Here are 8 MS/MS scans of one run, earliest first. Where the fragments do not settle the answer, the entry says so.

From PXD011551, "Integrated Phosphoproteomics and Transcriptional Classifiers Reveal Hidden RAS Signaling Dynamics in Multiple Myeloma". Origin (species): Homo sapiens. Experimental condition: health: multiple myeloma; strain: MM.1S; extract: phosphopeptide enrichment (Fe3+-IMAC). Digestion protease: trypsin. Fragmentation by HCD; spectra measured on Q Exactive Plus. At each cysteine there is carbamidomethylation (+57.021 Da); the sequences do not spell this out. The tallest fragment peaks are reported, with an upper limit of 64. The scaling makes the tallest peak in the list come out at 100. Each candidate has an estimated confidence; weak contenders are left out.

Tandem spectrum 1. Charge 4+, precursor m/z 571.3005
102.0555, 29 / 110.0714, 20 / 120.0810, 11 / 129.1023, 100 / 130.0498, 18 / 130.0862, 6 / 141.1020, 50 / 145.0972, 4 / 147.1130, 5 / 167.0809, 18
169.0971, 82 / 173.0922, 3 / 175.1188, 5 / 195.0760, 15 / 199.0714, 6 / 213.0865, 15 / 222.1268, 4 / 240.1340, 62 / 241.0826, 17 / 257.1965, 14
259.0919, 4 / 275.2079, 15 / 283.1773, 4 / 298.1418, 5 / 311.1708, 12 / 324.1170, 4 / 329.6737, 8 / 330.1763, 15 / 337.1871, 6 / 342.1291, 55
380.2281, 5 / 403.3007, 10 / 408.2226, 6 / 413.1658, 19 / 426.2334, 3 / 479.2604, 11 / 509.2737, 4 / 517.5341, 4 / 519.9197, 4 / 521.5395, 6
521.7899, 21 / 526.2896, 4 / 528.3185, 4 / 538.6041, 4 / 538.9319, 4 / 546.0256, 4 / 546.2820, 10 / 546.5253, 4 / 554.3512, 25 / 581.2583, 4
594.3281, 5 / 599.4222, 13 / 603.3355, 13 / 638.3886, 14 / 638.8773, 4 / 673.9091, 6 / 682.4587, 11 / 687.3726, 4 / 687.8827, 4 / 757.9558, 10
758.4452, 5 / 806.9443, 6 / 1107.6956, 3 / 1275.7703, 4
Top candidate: EELNNS(ph)LKATTQILEELKK via the M+1 peak, tentative / EELNNSLKATT(ph)QILEELKK via the M+1 peak, doubtful / EELNNSLKAT(ph)TQILEELKK via the M+1 peak, doubtful
Localization is not certain.
Annotation under the best match:
| m/z | ion |
|---|---|
| 102.0555 | a1 |
| 129.1023 | y1-H2O |
| 130.0862 | y1-NH3 |
| 147.1130 | y1 |
| 241.0826 | b2-H2O |
| 257.1965 | y2-H2O |
| 259.0919 | b2 |
| 275.2079 | y2 |
| 380.2281 | y6++ |
| 757.9558 | y13++ |

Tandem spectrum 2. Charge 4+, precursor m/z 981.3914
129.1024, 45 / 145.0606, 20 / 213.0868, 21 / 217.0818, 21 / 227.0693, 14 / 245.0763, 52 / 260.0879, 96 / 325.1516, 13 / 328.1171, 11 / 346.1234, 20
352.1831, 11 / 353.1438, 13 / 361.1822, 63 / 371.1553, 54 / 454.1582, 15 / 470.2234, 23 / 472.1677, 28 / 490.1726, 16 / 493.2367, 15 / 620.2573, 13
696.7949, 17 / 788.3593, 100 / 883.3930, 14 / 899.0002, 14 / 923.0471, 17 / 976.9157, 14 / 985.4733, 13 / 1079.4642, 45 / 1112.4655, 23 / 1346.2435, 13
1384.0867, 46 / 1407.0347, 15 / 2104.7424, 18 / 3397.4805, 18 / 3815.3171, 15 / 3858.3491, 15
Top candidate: SGDETPGS(ph)EVPGDKAAEEQGDDQDSEKS(ph)KPAGSDGER via the M+1 peak, doubtful / SGDETPGSEVPGDKAAEEQGDDQDS(ph)EKS(ph)KPAGSDGER via the M+1 peak, doubtful / SGDET(ph)PGSEVPGDKAAEEQGDDQDSEKS(ph)KPAGSDGER via the M+1 peak, doubtful
Localization is not certain.
Annotation under the best match:
| m/z | ion |
|---|---|
| 145.0606 | b2 |
| 217.0818 | int(SE) |
| 245.0763 | int(DE) |
| 260.0879 | b3 |
| 346.1234 | int(DET) |
| 361.1822 | y3 |
| 472.1677 | b5-H2O |
| 490.1726 | b5 |
| 493.2367 | y10-H3PO4++ |
| 620.2573 | y6 |
| 788.3593 | y8 |
| 985.4733 | y10-H3PO4 |
| 1112.4655 | y31+++ |

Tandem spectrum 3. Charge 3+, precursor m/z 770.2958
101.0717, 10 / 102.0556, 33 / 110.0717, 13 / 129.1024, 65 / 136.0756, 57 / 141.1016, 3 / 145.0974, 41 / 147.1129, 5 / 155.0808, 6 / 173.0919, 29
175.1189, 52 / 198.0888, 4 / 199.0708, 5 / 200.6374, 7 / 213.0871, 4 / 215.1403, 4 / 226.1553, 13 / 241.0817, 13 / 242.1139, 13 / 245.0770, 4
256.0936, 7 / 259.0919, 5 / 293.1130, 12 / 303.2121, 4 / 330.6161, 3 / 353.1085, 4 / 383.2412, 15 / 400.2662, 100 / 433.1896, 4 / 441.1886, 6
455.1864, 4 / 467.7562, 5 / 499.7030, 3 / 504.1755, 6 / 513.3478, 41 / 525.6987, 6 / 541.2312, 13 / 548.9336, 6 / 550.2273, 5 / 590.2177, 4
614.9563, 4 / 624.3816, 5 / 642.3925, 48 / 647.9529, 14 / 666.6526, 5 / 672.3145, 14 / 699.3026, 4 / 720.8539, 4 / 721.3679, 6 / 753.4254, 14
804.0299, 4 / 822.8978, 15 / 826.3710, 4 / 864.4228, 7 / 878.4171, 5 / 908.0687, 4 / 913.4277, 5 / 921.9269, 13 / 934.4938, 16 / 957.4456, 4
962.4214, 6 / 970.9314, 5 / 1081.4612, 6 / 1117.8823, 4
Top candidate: TAS(ph)ETRS(ph)EGS(ph)EYEEIPKR, tentative / TAS(ph)ET(ph)RS(ph)EGSEYEEIPKR, doubtful / TAS(ph)ET(ph)RSEGS(ph)EYEEIPKR, doubtful / TASET(ph)RS(ph)EGS(ph)EYEEIPKR, doubtful
Localization is not certain.
Annotation under the best match:
| m/z | ion |
|---|---|
| 102.0556 | Imm-E |
| 136.0756 | Imm-Y |
| 145.0974 | a2 |
| 155.0808 | b2-H2O |
| 173.0919 | b2 |
| 175.1189 | y1 |
| 200.6374 | y3++ |
| 226.1553 | int(PK) |
| 241.0817 | int(EE-H2O) |
| 242.1139 | b3-H3PO4 |
| 259.0919 | int(EE) |
| 293.1130 | int(EY) |
| 303.2121 | y2 |
| 383.2412 | y3-NH3 |
| 400.2662 | y3 |
| 467.7562 | y7++ |
| 513.3478 | y4 |
| 624.3816 | y5-H2O |
| 642.3925 | y5 |
| 753.4254 | y6-H2O |
| 934.4938 | y7 |

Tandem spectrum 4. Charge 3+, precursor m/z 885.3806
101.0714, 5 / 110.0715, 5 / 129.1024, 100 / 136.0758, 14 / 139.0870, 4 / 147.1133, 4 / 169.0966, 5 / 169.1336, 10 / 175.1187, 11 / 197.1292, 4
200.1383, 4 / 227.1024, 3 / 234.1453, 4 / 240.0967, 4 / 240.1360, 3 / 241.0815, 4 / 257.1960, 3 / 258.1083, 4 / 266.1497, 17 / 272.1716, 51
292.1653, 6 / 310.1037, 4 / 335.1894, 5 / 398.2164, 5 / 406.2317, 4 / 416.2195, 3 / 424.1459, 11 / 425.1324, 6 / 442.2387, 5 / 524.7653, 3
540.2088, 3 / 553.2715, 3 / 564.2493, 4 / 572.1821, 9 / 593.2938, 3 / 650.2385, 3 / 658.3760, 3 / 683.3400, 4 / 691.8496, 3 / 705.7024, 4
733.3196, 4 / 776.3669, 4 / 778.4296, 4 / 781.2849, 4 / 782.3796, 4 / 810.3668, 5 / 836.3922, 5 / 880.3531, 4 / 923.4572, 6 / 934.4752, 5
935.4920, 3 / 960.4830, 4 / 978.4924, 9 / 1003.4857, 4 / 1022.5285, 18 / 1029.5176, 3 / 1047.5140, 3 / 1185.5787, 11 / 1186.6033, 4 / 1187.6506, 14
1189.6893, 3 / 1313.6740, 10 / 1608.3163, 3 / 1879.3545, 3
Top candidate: AKTDHGAEIVYKS(ph)PVVS(ph)GDTS(ph)PR, fairly confident
Annotation:
| m/z | ion |
|---|---|
| 110.0715 | Imm-H |
| 136.0758 | Imm-Y |
| 175.1187 | y1 |
| 200.1383 | b2 |
| 240.0967 | int(GAE-H2O) |
| 258.1083 | int(GAE) |
| 272.1716 | y2 |
| 416.2195 | b4 |
| 442.2387 | y4-H3PO4 |
| 540.2088 | y4 |
| 553.2715 | b5 |
| 593.2938 | b11++ |
| 691.8496 | b13-H3PO4++ |
| 781.2849 | y7-H3PO4 |
| 782.3796 | a8 |
| 810.3668 | b8 |
| 880.3531 | y8-H3PO4 |
| 923.4572 | b9 |
| 1022.5285 | b10 |
| 1185.5787 | b11 |
| 1313.6740 | b12 |

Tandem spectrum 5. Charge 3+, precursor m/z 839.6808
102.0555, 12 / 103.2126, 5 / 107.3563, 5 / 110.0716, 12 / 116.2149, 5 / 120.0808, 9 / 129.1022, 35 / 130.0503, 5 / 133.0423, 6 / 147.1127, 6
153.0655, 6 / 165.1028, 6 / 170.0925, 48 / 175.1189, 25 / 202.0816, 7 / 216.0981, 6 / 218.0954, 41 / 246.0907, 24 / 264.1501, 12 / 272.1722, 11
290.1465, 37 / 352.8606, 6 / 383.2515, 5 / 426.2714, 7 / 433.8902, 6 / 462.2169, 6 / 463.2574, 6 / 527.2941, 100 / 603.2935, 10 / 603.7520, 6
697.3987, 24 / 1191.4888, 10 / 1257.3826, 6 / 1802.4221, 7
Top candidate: KSNCLGTDEDSQDSS(ph)DGIPSAPR via the M+1 peak, doubtful / KSNCLGTDEDSQDS(ph)SDGIPSAPR via the M+1 peak, doubtful / KSNCLGTDEDS(ph)QDSSDGIPSAPR via the M+1 peak, doubtful
Localization is not certain.
Annotation under the best match:
| m/z | ion |
|---|---|
| 102.0555 | Imm-E |
| 133.0423 | Imm-C(cam) |
| 175.1189 | y1 |
| 264.1501 | y5++ |
| 272.1722 | y2 |
| 527.2941 | y5 |
| 603.2935 | b5 |
| 697.3987 | y7 |

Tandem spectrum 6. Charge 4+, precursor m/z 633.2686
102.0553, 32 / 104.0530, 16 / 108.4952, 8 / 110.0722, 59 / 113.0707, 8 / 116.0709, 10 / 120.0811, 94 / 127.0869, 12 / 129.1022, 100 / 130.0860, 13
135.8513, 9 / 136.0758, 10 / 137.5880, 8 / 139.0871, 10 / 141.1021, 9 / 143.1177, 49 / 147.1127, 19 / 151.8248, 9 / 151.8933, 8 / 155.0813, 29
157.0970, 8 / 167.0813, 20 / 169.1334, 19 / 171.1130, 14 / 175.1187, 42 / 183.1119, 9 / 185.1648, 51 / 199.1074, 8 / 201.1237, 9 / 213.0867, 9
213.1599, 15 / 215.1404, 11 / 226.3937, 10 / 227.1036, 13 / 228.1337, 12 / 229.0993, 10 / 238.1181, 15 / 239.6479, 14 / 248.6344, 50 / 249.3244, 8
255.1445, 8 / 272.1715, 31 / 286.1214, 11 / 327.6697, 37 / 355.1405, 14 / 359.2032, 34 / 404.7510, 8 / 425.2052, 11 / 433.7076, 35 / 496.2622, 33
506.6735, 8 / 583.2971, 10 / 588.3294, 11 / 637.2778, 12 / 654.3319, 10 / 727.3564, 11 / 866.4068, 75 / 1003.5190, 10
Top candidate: MPGMS(ph)PANPSLHS(ph)PVPDASHSPR via the M+1 peak, tentative / MPGMSPANPS(ph)LHS(ph)PVPDASHSPR via the M+1 peak, doubtful / MPGMS(ph)PANPS(ph)LHSPVPDASHSPR via the M+1 peak, doubtful
Localization is not certain.
Annotation under the best match:
| m/z | ion |
|---|---|
| 104.0530 | Imm-M |
| 110.0722 | Imm-H |
| 175.1187 | y1 |
| 229.0993 | b2 |
| 248.6344 | y4++ |
| 255.1445 | y2-NH3 |
| 272.1715 | y2 |
| 286.1214 | b3 |
| 327.6697 | y6++ |
| 359.2032 | y3 |
| 433.7076 | y8++ |
| 496.2622 | y4 |
| 583.2971 | y5 |
| 654.3319 | y6 |
| 866.4068 | y8 |

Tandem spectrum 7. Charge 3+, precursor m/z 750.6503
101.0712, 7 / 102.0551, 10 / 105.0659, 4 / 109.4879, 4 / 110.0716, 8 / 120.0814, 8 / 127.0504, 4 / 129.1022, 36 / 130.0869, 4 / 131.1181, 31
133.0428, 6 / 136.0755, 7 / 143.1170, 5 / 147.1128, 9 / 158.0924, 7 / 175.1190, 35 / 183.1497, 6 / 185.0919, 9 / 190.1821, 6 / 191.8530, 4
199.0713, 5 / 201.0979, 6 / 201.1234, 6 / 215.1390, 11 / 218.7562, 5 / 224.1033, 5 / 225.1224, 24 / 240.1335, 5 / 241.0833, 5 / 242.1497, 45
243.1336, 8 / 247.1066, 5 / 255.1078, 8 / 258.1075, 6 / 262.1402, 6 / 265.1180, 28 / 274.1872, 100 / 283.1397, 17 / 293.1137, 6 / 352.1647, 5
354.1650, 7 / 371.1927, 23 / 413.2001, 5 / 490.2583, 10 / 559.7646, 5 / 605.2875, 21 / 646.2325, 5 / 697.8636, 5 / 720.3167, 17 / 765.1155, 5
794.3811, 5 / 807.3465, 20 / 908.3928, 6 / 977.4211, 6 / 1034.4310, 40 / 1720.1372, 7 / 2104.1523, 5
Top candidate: LQELESCSGLGS(ph)TSDDTDVR via the M+1 peak, fairly confident
Annotation:
| m/z | ion |
|---|---|
| 101.0712 | Imm-Q |
| 102.0551 | Imm-E |
| 133.0428 | Imm-C(cam) |
| 158.0924 | y1-NH3 |
| 175.1190 | y1 |
| 215.1390 | int(EL-CO) |
| 225.1224 | b2-NH3 |
| 242.1497 | b2 |
| 243.1336 | int(EL) |
| 258.1075 | int(QE) |
| 274.1872 | y2 |
| 354.1650 | b3-NH3 |
| 371.1927 | b3 |
| 490.2583 | y4 |
| 605.2875 | y5 |
| 720.3167 | y6 |
| 807.3465 | y7 |
| 908.3928 | y8 |
| 977.4211 | y9-H3PO4 |
| 1034.4310 | y10-H3PO4 |

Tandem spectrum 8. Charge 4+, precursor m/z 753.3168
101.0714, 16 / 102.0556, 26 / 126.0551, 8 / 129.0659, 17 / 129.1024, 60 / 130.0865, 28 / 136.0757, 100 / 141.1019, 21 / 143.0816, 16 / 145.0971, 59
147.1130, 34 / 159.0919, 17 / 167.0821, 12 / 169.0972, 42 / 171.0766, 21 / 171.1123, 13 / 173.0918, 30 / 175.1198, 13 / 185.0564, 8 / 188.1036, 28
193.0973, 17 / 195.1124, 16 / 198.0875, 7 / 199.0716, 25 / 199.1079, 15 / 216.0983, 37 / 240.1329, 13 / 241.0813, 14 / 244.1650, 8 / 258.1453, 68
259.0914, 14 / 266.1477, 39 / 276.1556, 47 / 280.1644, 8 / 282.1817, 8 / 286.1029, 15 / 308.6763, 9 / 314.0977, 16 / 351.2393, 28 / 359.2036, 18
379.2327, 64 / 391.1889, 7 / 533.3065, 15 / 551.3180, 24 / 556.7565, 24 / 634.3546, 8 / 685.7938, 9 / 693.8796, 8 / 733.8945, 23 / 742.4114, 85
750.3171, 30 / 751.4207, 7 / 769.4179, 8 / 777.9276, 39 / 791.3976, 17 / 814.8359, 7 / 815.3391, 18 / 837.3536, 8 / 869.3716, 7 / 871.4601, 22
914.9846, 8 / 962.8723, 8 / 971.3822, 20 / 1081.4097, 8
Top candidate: TAPPALPTGYDS(ph)EEEEESRPMSYDEK via the M+2 peak, fairly confident / TAPPALPTGY(ph)DSEEEEESRPMSYDEK via the M+2 peak, doubtful
Localization is not certain.
Annotation under the best match:
| m/z | ion |
|---|---|
| 102.0556 | Imm-E |
| 129.1024 | y1-H2O |
| 130.0865 | y1-NH3 |
| 136.0757 | Imm-Y |
| 145.0971 | a2 |
| 147.1130 | y1 |
| 173.0918 | b2 |
| 258.1453 | y2-H2O |
| 266.1477 | int(APP) |
| 276.1556 | y2 |
| 282.1817 | int(PAL) |
| 379.2327 | int(PPAL) |
| 391.1889 | y3 |
| 533.3065 | b6-H2O |
| 551.3180 | b6 |
| 556.7565 | y9++ |
| 685.7938 | y11++ |
| 750.3171 | y12++ |
| 814.8359 | y13++ |
| 815.3391 | y13++ 13C |
| 869.3716 | y7 |
| 962.8723 | y15++ |
| 971.3822 | y16-H3PO4++ |